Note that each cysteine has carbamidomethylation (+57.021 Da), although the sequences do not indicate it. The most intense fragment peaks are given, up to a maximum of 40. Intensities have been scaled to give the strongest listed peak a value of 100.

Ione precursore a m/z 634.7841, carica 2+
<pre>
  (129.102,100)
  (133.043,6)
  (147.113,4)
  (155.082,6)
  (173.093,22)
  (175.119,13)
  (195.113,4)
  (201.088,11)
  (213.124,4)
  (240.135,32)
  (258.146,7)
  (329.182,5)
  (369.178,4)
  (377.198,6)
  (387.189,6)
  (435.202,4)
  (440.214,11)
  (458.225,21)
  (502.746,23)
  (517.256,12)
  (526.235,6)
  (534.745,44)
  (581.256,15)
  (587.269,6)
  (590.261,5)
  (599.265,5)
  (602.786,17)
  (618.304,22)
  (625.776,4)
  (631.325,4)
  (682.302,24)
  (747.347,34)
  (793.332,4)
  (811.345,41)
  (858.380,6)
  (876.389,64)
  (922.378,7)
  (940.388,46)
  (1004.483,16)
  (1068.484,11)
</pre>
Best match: AEKEETGM(ox)AMR, probability 95% / AEKEETGMAM(ox)R, probability 5%
The peaks do not settle the modification site.
PTMs: oxidation on M8 | Chemical formula: C49H85N15O20S2 | Calculated mass: 1267.5537 Da | From protein: Protein-glutamine gamma-glutamyltransferase 2 (TGM2, P21980) | Position in protein: 466-476 | Taxon: Homo sapiens | Measured neutral mass: 1267.554 Da | Residues whose order the peaks leave open: G7-M8, A9-M10
Fragment ions for the leading candidate: 173.093 = a2, 175.119 = y1, 201.088 = b2, 240.135 = internal EK-H2O, 258.146 = internal EK, 329.182 = b3, 369.178 = internal EKE-H2O, 377.198 = y3, 387.189 = internal EKE, 440.214 = b4-H2O, 458.225 = b4, 502.746 = y9-CH4SO++, 517.256 = y5-CH4SO, 526.235 = y9-NH3++, 534.745 = y9++, 581.256 = y5, 587.269 = b5, 590.261 = y10-H2O++, 599.265 = y10++, 602.786 = prec-CH4SO++, 618.304 = y6-CH4SO, 625.776 = prec-H2O++, 682.302 = y6, 747.347 = y7-CH4SO, 793.332 = y7-H2O, 811.345 = y7, 876.389 = y8-CH4SO, 922.378 = y8-H2O, 940.388 = y8, 1004.483 = y9-CH4SO, 1068.484 = y9

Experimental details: Source species: Homo sapiens. Conditions of this sample: clinical group: histologically normal; time: fetal; material: liver; extract: basic reversed-phase peptide fractionation; method: basic reversed-phase fractionation, LTQ Orbitrap Elite; fraction: 11. The spectra were recorded with HCD fragmentation.